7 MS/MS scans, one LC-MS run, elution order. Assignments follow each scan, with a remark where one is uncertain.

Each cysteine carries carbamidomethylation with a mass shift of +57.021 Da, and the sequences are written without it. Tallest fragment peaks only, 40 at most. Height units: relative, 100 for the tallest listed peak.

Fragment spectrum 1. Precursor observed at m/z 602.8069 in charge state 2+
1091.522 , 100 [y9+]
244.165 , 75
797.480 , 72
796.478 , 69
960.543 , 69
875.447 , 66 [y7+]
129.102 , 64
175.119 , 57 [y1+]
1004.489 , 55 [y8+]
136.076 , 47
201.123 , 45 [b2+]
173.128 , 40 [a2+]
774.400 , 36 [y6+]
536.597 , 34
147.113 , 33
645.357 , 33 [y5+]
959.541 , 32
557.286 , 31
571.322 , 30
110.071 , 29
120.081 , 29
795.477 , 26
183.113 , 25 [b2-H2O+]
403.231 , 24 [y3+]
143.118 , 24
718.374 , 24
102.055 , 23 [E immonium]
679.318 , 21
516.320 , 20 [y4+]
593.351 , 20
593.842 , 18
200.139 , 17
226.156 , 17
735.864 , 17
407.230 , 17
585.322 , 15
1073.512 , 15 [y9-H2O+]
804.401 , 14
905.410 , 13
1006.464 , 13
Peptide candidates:
1. ISETEELVER (confidence 99%)
Calculated monoisotopic mass: 1203.5983 Da; Bonds covered: 8 of 9; Measured neutral mass: 1203.599 Da; Residues whose order the peaks leave open: V8-E9

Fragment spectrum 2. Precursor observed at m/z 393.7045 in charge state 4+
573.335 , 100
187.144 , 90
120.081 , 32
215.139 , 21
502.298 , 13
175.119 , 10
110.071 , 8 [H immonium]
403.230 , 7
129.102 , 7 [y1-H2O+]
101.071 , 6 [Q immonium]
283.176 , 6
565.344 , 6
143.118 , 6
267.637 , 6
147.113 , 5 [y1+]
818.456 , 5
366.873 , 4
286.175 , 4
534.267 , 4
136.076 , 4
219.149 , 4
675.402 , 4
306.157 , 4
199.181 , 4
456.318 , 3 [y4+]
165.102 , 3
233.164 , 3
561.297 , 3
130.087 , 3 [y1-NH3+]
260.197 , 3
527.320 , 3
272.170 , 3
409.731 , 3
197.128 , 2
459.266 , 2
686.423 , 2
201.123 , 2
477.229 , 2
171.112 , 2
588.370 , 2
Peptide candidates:
1. KMHDQVM(ox)ETLPVK (confidence 40%)
2. KM(ox)HDQVMETLPVK (confidence 20%)
The fragments leave the site open.
Measured neutral mass: 1570.789 Da
Likely also present: TIAVLDR (2+), giving y1+ 175.119, b2+ 215.139, b3+ 286.175, y3+ 403.230, y4+ 502.298, y5+ 573.335, y6+ 686.423

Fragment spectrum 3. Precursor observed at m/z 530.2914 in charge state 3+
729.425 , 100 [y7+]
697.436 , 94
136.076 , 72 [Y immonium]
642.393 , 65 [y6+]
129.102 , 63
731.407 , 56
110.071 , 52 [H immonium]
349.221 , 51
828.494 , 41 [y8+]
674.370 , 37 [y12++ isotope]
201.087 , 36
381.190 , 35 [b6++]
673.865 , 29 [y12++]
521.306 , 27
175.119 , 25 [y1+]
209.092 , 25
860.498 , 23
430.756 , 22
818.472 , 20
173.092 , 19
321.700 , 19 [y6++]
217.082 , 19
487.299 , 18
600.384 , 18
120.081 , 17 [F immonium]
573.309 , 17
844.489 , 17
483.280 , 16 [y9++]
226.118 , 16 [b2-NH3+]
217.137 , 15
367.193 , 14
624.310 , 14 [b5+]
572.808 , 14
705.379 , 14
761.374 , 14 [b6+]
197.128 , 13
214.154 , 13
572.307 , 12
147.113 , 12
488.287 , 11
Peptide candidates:
1. NKAYFHVSPSIGIR (confidence 90%)
Calculated monoisotopic mass: 1587.8522 Da; Bonds covered: 6 of 13; Measured neutral mass: 1587.852 Da; Residues whose order the peaks leave open: N1-K2, A3-F5, P9-I13

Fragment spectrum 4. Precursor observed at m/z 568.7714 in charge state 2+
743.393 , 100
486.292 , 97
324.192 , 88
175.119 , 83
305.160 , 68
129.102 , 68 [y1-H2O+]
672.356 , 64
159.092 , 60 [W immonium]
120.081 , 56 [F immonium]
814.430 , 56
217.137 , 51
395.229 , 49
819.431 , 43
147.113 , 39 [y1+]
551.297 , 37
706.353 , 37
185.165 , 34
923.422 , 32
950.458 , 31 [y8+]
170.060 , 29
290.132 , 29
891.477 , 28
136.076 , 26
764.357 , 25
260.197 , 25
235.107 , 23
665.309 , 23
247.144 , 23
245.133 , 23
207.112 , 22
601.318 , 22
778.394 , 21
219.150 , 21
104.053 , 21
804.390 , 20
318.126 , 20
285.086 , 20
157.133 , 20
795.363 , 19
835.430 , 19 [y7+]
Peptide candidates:
1. WDENQVFAK (confidence 90%)
Calculated monoisotopic mass: 1135.5298 Da; Bonds covered: 3 of 8; Measured neutral mass: 1135.528 Da; Residues whose order the peaks leave open: E3-A8

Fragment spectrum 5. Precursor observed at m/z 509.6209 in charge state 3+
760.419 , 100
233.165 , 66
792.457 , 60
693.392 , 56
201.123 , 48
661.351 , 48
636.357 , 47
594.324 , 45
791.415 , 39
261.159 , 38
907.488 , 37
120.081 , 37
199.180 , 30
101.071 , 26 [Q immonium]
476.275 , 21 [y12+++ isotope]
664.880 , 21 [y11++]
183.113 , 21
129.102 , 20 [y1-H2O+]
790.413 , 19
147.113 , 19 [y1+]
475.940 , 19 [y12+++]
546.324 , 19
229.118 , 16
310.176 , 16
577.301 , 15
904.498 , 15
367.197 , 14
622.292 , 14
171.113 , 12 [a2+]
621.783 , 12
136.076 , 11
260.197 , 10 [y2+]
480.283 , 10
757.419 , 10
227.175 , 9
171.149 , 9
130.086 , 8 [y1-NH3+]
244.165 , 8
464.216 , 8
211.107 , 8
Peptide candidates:
1. TPSQVENIRLELK (confidence 90%)
Calculated monoisotopic mass: 1525.8464 Da; Bonds covered: 4 of 12; Measured neutral mass: 1525.841 Da; Residues whose order the peaks leave open: S3-E11

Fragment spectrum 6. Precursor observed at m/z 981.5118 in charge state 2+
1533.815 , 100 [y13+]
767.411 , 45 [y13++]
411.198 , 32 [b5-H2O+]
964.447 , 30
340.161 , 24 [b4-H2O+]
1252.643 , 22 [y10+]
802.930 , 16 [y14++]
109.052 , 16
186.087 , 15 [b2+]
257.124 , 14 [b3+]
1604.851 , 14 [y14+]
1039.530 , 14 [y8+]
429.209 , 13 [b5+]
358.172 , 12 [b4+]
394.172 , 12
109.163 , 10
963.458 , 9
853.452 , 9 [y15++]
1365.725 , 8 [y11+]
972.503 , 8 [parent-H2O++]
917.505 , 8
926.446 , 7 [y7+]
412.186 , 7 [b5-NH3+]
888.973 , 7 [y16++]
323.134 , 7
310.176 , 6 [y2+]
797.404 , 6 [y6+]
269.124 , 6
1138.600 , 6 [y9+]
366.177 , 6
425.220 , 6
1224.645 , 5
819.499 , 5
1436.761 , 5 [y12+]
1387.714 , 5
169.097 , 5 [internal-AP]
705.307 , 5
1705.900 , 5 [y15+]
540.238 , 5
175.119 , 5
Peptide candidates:
1. ANATAPAINVLETEKEYK (confidence 99%)
Calculated monoisotopic mass: 1961.0106 Da; Bonds covered: 12 of 17; Measured neutral mass: 1961.009 Da; Residues whose order the peaks leave open: A1-N2, T13-E16, Y17-K18

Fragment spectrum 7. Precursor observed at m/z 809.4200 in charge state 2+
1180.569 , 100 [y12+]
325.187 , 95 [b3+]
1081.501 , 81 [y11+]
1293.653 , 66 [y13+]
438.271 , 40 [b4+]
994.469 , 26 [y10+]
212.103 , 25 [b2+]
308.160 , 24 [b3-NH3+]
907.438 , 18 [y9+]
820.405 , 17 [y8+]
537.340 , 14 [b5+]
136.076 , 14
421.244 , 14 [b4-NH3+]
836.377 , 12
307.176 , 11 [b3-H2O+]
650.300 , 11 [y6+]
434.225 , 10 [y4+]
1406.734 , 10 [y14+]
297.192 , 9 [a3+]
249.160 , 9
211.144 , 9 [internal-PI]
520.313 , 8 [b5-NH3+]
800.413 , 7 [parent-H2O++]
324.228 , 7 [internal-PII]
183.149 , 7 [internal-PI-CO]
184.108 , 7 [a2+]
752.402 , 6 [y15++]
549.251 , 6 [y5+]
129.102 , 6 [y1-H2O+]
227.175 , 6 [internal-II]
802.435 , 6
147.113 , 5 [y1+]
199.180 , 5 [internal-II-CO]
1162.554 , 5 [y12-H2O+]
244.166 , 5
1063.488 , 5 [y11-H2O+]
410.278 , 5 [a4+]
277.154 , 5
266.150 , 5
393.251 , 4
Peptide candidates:
1. NPIIVSSSGLTDSAEK (confidence 99%)
Calculated monoisotopic mass: 1616.8257 Da; Bonds covered: 12 of 15; Measured neutral mass: 1616.825 Da; Residues whose order the peaks leave open: G9-L10, S13-E15

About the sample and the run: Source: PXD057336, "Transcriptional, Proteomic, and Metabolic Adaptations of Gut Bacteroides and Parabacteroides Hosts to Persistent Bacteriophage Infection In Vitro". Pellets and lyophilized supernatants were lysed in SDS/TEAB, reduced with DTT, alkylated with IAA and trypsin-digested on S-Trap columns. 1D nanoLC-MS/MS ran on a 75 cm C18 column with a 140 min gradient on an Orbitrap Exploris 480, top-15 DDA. For digestion, trypsin was used. Fragmentation by HCD; spectra measured on Orbitrap Exploris 480.